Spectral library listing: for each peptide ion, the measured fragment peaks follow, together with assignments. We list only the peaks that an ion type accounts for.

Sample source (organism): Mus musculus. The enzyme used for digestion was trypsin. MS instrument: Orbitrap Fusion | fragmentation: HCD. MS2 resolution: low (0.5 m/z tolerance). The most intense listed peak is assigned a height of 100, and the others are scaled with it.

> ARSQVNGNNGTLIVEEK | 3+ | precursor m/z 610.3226
129.13 65 = y1-H2O | 147.12 51 = y1 | 228.17 25 = b2 | 276.16 22 = y2 | 329.17 23 = b6²⁺ | 443.37 45 = b4 | 504.28 79 = y4 | 542.32 100 = b5
617.30 60 = y5 | 730.43 83 = y6 | 827.40 30 = b8 | 831.44 33 = y7 | 888.54 37 = y8 | 1156.58 9 = y11-NH3
Certainty: very high, 99%